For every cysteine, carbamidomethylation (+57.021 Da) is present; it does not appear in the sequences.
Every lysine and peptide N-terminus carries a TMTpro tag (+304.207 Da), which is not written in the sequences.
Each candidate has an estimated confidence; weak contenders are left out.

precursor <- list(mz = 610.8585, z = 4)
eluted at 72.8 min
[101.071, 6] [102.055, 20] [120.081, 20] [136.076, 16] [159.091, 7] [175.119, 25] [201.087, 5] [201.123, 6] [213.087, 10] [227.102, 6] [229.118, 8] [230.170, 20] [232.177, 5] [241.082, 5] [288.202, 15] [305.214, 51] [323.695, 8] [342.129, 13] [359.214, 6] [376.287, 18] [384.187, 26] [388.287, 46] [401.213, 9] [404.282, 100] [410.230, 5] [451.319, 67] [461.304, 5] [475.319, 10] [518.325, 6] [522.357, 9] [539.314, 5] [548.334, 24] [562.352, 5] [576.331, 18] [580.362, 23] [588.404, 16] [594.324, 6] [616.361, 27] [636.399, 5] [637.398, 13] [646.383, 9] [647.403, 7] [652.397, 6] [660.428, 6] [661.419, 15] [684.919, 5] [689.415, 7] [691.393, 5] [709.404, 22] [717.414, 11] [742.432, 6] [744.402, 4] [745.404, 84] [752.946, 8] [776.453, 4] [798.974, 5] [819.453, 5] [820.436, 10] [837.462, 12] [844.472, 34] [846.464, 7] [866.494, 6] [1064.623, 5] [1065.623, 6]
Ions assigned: 451.319 [y1] | 580.362 [y2] | 709.404 [y3] | 837.462 [y4] | 684.919 [y6++] | 742.432 [y7++] | 798.974 [y8++] | 404.282 [b1] | 616.361 [b3] | 745.404 [b4] | 844.472 [b5] | 752.946 [b8++] | 562.352 [y2-H2O] | 691.393 [y3-H2O] | 819.453 [y4-H2O] | 820.436 [y4-NH3] | 410.230 [y4-H2O++] | 376.287 [a1] | 717.414 [a4] | 201.123 [internal EV-CO] | 213.087 [internal PD] | 229.118 [internal EV] | 342.129 [internal PDE] | 548.334 [internal DK] | 647.403 [internal DKV] | 661.419 [internal IDK] | 101.071 [Imm-Q] | 102.055 [Imm-E] | 305.214 [tag ion]
Putative peptide: VPDEVIDKVQEEK, confident
Modified residues: only the fixed ones
Formula: C90[13C]21H185N19[15N]6O34
Explained intensity: 62%
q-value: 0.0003
Species: Arabidopsis thaliana
Order not fixed by the main ion series: P2-D3

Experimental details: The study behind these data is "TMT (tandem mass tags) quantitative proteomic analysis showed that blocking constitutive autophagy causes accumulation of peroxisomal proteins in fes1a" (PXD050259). Sampled organism(s): Arabidopsis thaliana. Sample conditions: material: seedlings; medium: MS solid medium. Proteolysis was carried out with trypsin. Instrument and fragmentation method: Q Exactive HF, HCD.